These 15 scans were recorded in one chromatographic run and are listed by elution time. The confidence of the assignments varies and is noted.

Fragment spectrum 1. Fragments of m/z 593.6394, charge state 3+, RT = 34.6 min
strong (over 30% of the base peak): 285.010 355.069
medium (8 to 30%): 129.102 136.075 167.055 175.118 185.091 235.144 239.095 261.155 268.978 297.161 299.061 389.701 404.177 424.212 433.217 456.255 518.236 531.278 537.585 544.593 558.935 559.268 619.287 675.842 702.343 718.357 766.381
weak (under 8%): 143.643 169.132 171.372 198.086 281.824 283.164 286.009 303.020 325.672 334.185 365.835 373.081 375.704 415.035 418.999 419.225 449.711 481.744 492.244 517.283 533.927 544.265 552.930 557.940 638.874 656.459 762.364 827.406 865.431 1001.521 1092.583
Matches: {"(cam)-RELHGQSPVVTPC(cam)NK": "toss-up, 40%", "RE(cam)LHGQSPVVTPC(cam)NK": "long shot, 25%"}
Fragment assignments, taking the likeliest candidate: y1-H2O = 129.102 | y2 = 261.155 | b4²⁺ = 297.161 | b5²⁺ = 325.672 | b6²⁺ = 389.701 | b7-H2O²⁺ = 424.212 | b7²⁺ = 433.217 | b3 = 456.255 | b8²⁺ = 481.744 | y4 = 518.236 | b9²⁺ = 531.278 | y5 = 619.287 | y6 = 718.357 | b7 = 865.431

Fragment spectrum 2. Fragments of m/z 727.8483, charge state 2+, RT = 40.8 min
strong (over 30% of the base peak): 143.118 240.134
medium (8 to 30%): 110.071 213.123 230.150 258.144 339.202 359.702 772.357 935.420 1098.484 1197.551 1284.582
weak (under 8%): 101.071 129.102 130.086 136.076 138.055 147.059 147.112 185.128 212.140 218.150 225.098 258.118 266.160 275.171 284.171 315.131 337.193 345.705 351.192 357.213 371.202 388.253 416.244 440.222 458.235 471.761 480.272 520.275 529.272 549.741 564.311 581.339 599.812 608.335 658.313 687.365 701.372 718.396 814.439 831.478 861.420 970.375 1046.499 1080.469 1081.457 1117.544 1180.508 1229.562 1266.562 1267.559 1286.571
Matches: {"(cam)-ISVYYNEASSHK": "very likely, 85%"}
Chemical formula: C64H95N17O22; Bonds covered: 11 of 11; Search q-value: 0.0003; Organism: Mus musculus
Fragment assignments: H immonium = 110.071 | y1-H2O = 129.102 | y1-NH3 = 130.086 | Y immonium = 136.076 | a1 = 143.118 | y1 = 147.112 | internal-SH = 225.098 | a2 = 230.150 | b2-H2O = 240.134 | b2 = 258.144 | y2-H2O = 266.160 | y2 = 284.171 | internal-NEA = 315.131 | b3-H2O = 339.202 | b3 = 357.213 | y3 = 371.202 | y4-H2O = 440.222 | y4 = 458.235 | b4 = 520.275 | y5 = 529.272 | y9²⁺ = 549.741 | y6 = 658.313 | y7 = 772.357 | y8 = 935.420 | y9-H2O = 1080.469 | y9-NH3 = 1081.457 | y9 = 1098.484 | y10 = 1197.551 | y11-H2O = 1266.562 | y11-NH3 = 1267.559 | y11 = 1284.582

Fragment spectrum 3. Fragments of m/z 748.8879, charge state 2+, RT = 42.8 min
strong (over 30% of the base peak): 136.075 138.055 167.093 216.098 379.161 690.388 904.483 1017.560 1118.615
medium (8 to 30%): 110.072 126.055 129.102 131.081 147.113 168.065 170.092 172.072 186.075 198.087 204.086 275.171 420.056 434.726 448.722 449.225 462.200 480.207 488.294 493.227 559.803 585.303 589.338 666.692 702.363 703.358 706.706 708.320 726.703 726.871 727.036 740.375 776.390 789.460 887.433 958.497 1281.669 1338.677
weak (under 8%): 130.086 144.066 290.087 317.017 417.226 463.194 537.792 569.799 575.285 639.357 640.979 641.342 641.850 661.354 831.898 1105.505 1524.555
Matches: {"(cam)-TGYTLDVTTGQRK": "likely, 70%"}
Fragment assignments: y1-H2O = 129.102 | y1-NH3 = 130.086 | a1 = 131.081 | Y immonium = 136.075 | y1 = 147.113 | b2-H2O = 198.087 | b2 = 216.098 | b3 = 379.161 | b4-H2O = 462.200 | b4 = 480.207 | y4 = 488.294 | internal-YTLD = 493.227 | y10²⁺ = 559.803 | b5-H2O = 575.285 | y5 = 589.338 | y11²⁺ = 641.342 | y6 = 690.388 | b6 = 708.320 | precursor-NH3²⁺ = 740.375 | y7 = 789.460 | y8 = 904.483 | y9 = 1017.560 | y10 = 1118.615 | y11 = 1281.669

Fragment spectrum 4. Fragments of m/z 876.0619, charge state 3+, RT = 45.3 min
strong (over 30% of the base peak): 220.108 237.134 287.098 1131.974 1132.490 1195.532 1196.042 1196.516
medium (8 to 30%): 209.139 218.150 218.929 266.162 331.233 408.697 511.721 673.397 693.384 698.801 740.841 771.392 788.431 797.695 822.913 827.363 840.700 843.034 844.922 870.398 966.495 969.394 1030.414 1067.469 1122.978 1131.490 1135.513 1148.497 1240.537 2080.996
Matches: {"VHKE(me)C(cam)C(cam)HGDLLEC(cam)ADDRADLAK": "long shot, 25%"}
Fragment assignments: a2 = 209.139 | y2 = 218.150 | b2 = 237.134 | internal-HK = 266.162 | y3 = 331.233 | b8²⁺ = 511.721 | y6 = 673.397 | y7-NH3 = 771.392 | y7 = 788.431 | precursor-NH3³⁺ = 870.398 | y19-NH3²⁺ = 1122.978 | y19²⁺ = 1131.490 | b19²⁺ = 1148.497 | y20²⁺ = 1195.532 | y20²⁺ iso1 = 1196.042 | b20-NH3²⁺ = 1196.516 | b21²⁺ = 1240.537

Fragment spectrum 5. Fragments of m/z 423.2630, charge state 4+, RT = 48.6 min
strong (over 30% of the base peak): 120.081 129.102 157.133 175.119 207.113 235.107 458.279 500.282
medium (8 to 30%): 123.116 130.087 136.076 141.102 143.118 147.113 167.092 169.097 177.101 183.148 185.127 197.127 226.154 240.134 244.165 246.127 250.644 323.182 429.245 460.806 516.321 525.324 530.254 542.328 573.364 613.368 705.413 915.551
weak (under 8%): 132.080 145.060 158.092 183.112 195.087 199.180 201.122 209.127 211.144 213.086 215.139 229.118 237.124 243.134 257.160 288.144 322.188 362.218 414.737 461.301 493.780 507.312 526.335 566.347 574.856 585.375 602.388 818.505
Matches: {"KQTALVELLKH(cam)KPK": "toss-up, 55%", "KQTALVELLKHK(cam)PK": "long shot, 15%"}
Fragment assignments, taking the likeliest candidate: b2-H2O²⁺ = 120.081 | y1-H2O = 129.102 | y1-NH3 = 130.087 | y1 = 147.113 | y2-H2O = 226.154 | b2-NH3 = 240.134 | y2 = 244.165 | b2 = 257.160 | b4 = 429.245 | y7²⁺ = 460.806 | y8-H2O²⁺ = 516.321 | y8²⁺ = 525.324 | b5 = 542.328 | y4 = 566.347 | y9²⁺ = 574.856

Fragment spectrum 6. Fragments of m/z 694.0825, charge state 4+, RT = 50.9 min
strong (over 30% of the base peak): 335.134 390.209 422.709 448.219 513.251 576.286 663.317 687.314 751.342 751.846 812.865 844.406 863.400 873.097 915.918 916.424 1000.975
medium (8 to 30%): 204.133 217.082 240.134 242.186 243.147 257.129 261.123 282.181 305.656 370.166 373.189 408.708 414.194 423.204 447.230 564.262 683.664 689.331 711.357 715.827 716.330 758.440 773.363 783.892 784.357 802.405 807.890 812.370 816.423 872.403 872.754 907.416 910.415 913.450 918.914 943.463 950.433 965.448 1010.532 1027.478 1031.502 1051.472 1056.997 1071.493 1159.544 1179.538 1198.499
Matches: {"NNRQPYAVSELAGH(cam)QTSAESWGTGR": "very likely, 85%"}
Chemical formula: C116H177N39O41; Bonds covered: 17 of 24; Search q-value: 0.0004; Organism: Mus musculus
Fragment assignments: internal-SE = 217.082 | b4²⁺ = 257.129 | internal-PY = 261.123 | b5²⁺ = 305.656 | y4 = 390.209 | b7-NH3²⁺ = 414.194 | b7²⁺ = 422.709 | y8-H2O²⁺ = 423.204 | b4 = 513.251 | y5 = 576.286 | y6 = 663.317 | y12²⁺ = 687.314 | y13²⁺ = 715.827 | y13²⁺ iso1 = 716.330 | y14²⁺ = 751.342 | y14²⁺ iso1 = 751.846 | b6 = 773.363 | y15²⁺ = 807.890 | b7 = 844.406 | y8 = 863.400 | y16²⁺ = 872.403 | y17-NH3²⁺ = 907.416 | y17²⁺ = 915.918 | y17²⁺ iso1 = 916.424 | b8 = 943.463 | y9 = 950.433 | y18²⁺ = 965.448 | y19²⁺ = 1000.975 | y10 = 1051.472 | b10 = 1159.544 | y11 = 1179.538

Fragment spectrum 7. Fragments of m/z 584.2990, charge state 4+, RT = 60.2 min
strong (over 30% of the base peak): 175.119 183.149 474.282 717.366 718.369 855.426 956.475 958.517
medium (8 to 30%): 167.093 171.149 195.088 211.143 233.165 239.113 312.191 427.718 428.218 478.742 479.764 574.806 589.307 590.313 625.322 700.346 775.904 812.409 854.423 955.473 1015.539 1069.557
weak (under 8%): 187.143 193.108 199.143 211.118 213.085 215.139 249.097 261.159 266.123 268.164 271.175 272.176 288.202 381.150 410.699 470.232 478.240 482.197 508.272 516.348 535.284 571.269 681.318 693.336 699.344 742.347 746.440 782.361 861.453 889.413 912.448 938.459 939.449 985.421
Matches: {"LFTFHAD(cam)IC(cam)TLPDTEKQIK": "long shot, 25%", "LFTFH(cam)ADIC(cam)TLPDTEKQIK": "long shot, 5%"}
Fragment assignments, taking the likeliest candidate: a2 = 233.165 | b2 = 261.159 | y8²⁺ = 479.764 | y4 = 516.348 | b6 = 717.366 | y6 = 746.440 | y7 = 861.453 | b7 = 889.413 | y8 = 958.517

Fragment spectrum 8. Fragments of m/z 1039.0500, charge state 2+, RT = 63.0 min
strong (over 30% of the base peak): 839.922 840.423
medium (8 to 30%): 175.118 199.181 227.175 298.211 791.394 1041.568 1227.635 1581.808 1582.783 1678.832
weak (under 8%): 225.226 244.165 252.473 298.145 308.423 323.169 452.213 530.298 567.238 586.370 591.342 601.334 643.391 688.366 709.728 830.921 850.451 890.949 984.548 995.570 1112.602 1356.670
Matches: {"ILATPPQEDAPSVD(cam)IANIR": "toss-up, 40%"}
Fragment assignments: y1 = 175.118 | a2 = 199.181 | b2 = 227.175 | b3 = 298.211 | internal-PPQ = 323.169 | internal-PPQE = 452.213 | internal-PPQED = 567.238 | y5 = 586.370 | y14²⁺ = 791.394 | y15-H2O²⁺ = 830.921 | y15²⁺ = 839.922 | y15²⁺ iso1 = 840.423 | y9 = 1041.568 | y10 = 1112.602 | y11 = 1227.635 | y12 = 1356.670 | y15 = 1678.832

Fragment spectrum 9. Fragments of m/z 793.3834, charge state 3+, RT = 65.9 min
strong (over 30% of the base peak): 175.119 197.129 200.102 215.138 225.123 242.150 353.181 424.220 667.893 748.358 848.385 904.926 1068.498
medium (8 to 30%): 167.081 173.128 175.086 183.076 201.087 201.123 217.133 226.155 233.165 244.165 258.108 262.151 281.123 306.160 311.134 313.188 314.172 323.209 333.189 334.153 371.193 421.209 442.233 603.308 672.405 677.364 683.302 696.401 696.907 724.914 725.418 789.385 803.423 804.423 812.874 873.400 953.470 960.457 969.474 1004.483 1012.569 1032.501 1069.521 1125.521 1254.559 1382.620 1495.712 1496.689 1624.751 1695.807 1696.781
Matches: {"ELQAQIAELQE(cam)DFESEKASR": "toss-up, 40%", "ELQAQIAELQED(cam)FESEKASR": "long shot, 35%"}
Fragment assignments, taking the likeliest candidate: y1 = 175.119 | internal-AE-H2O = 183.076 | internal-QA = 200.102 | internal-AE = 201.087 | a2 = 215.138 | b2-H2O = 225.123 | internal-LQ = 242.150 | y2 = 262.151 | internal-LQA = 313.188 | internal-IAE = 314.172 | y3 = 333.189 | b3-H2O = 353.181 | b3 = 371.193 | b4-H2O = 424.220 | b4 = 442.233 | y6 = 677.364 | y11-NH3²⁺ = 683.302 | y12²⁺ = 748.358 | y7-NH3 = 789.385 | y13²⁺ = 812.874 | y14²⁺ = 848.385 | y15²⁺ = 904.926 | y8 = 953.470 | y16-NH3²⁺ = 960.457 | y17²⁺ = 1004.483 | y9 = 1068.498 | y10 = 1254.559 | y11 = 1382.620 | y12 = 1495.712 | y13 = 1624.751 | y14 = 1695.807

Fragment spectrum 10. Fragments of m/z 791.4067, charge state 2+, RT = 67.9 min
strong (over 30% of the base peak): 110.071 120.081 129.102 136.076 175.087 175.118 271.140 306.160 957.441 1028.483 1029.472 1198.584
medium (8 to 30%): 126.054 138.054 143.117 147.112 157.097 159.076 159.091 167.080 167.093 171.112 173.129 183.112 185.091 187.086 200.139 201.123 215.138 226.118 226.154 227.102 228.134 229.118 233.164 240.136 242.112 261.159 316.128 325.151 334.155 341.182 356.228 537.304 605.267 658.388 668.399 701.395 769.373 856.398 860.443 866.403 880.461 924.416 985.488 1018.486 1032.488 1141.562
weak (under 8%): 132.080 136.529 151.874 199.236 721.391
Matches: {"VGNLGLATSFFNE(cam)R": "likely, 70%"}
Fragment assignments: F immonium = 120.081 | a2 = 129.102 | b2 = 157.097 | y1 = 175.118 | b3 = 271.140 | b6-NH3 = 537.304 | y4-NH3 = 605.267 | y5 = 769.373 | y6 = 856.398 | y7 = 957.441 | y8 = 1028.483 | y9 = 1141.562 | y10 = 1198.584

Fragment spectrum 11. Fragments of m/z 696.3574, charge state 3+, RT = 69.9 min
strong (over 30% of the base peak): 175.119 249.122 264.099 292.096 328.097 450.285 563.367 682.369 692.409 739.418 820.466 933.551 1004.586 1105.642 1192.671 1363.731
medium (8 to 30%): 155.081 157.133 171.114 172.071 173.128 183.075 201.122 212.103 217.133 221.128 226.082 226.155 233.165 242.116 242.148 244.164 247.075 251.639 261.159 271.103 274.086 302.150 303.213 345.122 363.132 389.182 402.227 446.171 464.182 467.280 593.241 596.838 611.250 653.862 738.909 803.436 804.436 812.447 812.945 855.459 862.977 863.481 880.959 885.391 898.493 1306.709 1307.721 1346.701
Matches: {"(cam)-M(ox)SATFIGNSTAIQELFKR": "likely, 75%"}
Fragment assignments: internal-IG = 171.114 | internal-GN = 172.071 | y1 = 175.119 | y3-NH3²⁺ = 217.133 | internal-TF-CO = 221.128 | internal-FI-CO = 233.165 | internal-IQ = 242.148 | internal-TF = 249.122 | internal-FI = 261.159 | a2 = 264.099 | b2-H2O = 274.086 | b2 = 292.096 | y2 = 303.213 | b3-H2O = 345.122 | b3 = 363.132 | y6-NH3²⁺ = 402.227 | b4-H2O = 446.171 | y3 = 450.285 | b4 = 464.182 | y7²⁺ = 467.280 | y4 = 563.367 | b5-H2O = 593.241 | y10²⁺ = 596.838 | b5 = 611.250 | y11²⁺ = 653.862 | y12²⁺ = 682.369 | y5 = 692.409 | y13²⁺ = 738.909 | y6-NH3 = 803.436 | y6-NH3 iso1 = 804.436 | y14²⁺ = 812.447 | y14²⁺ iso1 = 812.945 | y6 = 820.466 | y15²⁺ = 862.977 | y15²⁺ iso1 = 863.481 | y16²⁺ = 898.493 | y7 = 933.551 | y8 = 1004.586 | y9 = 1105.642 | y10 = 1192.671 | y11 = 1306.709 | y11 iso1 = 1307.721 | y12-NH3 = 1346.701 | y12 = 1363.731

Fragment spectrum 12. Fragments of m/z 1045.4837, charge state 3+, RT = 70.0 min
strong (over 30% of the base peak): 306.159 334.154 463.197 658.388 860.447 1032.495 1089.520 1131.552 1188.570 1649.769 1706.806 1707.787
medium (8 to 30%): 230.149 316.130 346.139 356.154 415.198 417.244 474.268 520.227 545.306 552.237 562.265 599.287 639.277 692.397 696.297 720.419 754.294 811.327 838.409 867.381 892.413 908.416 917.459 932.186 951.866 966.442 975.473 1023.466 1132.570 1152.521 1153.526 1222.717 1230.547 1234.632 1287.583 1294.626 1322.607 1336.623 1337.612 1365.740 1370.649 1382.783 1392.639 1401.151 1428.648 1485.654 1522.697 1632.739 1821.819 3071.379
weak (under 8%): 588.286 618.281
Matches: {"FWEVISDEH(cam)GIDPSGNYVGDSDLQLER": "long shot, 30%", "FWEVISDE(cam)HGIDPSGNYVGDSDLQLER": "long shot, 20%", "FWEVISD(cam)EHGIDPSGNYVGDSDLQLER": "long shot, 15%", "FWEVISDEHGID(cam)PSGNYVGDSDLQLER": "long shot, 5%"}
Fragment assignments, taking the likeliest candidate: a2 = 306.159 | internal-WE = 316.130 | b2 = 334.154 | internal-PSGN = 356.154 | internal-WEV = 415.198 | y3 = 417.244 | b3 = 463.197 | y4 = 545.306 | b4 = 562.265 | y5 = 658.388 | y7 = 860.447 | y8 = 975.473 | y9 = 1032.495 | y22²⁺ = 1230.547 | y11 = 1294.626 | y24²⁺ = 1336.623 | y25-NH3²⁺ = 1392.639 | y25²⁺ = 1401.151 | b12 = 1485.654 | y15-NH3 = 1632.739 | y15 = 1649.769

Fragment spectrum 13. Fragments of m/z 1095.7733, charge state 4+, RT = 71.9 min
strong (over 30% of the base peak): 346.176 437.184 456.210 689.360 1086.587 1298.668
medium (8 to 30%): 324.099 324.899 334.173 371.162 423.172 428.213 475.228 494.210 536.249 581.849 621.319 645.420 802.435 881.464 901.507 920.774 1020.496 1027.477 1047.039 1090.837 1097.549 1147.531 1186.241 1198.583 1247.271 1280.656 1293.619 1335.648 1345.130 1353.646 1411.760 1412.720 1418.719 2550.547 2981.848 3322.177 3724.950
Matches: {"LC(cam)YVALDFEQEM(ox)VTAAASSSLERSYELPDGQVITIGNER picked at isotope +2": "long shot, 35%", "LC(cam)YVALDFEQ(deam)EM(ox)VTAAASSSLERSYELPDGQVITIGNER picked at isotope +1": "long shot, 20%"}
Fragment assignments, taking the likeliest candidate: internal-YVA = 334.173 | b3 = 437.184 | y4 = 475.228 | b4 = 536.249 | y6 = 689.360 | y7 = 802.435 | y8 = 901.507 | y10 = 1086.587 | y12-H2O = 1280.656 | y12 = 1298.668 | y13 = 1411.760

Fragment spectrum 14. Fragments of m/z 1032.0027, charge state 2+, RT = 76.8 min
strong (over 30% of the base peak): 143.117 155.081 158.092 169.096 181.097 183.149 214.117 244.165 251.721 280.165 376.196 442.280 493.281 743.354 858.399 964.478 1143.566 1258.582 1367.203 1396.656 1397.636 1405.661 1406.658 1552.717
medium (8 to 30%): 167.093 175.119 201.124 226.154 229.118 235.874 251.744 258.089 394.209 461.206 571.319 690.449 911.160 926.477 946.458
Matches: {"VNPTVFFDITADD(cam)EPLGR": "toss-up, 60%", "VNPTVFFDITAD(cam)DEPLGR": "long shot, 10%"}
Fragment assignments, taking the likeliest candidate: y1-NH3 = 158.092 | y1 = 175.119 | b2 = 214.117 | b4-H2O = 394.209 | y4 = 442.280 | b5-H2O = 493.281 | y5 = 571.319 | y6 = 743.354 | y7 = 858.399 | y10 = 1143.566 | y11 = 1258.582 | y12 = 1405.661 | y12 iso1 = 1406.658 | y13 = 1552.717

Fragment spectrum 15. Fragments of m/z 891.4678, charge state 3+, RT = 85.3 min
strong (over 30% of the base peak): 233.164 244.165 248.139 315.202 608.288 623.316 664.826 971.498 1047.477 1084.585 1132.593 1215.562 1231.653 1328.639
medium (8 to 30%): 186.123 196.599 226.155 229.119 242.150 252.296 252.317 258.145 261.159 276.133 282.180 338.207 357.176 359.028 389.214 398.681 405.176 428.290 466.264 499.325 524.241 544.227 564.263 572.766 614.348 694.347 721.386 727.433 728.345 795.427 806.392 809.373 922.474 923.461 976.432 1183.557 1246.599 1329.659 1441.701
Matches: {"(cam)-AFEEAEKNAPAIIFIDELDAIAPK": "toss-up, 55%"}
Fragment assignments: y2-H2O = 226.155 | internal-ID = 229.119 | internal-IF-CO = 233.164 | y2 = 244.165 | a2 = 248.139 | internal-EK = 258.145 | internal-IF = 261.159 | b2 = 276.133 | internal-PAI = 282.180 | y3 = 315.202 | b3 = 405.176 | y4 = 428.290 | y5 = 499.325 | b9²⁺ = 524.241 | b10²⁺ = 572.766 | b11²⁺ = 608.288 | y6 = 614.348 | b12²⁺ = 664.826 | y7 = 727.433 | y9 = 971.498 | b8 = 976.432 | b9 = 1047.477 | y10 = 1084.585 | b11 = 1215.562 | y11 = 1231.653 | b12 = 1328.639

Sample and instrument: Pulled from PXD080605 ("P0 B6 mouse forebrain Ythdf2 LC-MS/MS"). The origin of the sample is Mus musculus. Forebrain lysate co-immunoprecipitated with Ythdf2 antibody or IgG on Protein A/G Dynabeads; SDS-PAGE, in-gel reduction, alkylation and trypsin/Lys-C digestion; C18 cleanup; nanoLC (PepMap C18, 50 cm) on a Q Exactive Plus. Sample details: strain: C57BL/6; material: forebrain; time: postnatal day 0; genotype: wild type; treatment: Ythdf2 antibody pull-down; extract: co-immunoprecipitation, in-gel digest. Cleaved with trypsin. Spectra were acquired by HCD fragmentation; the instrument was Q Exactive Plus.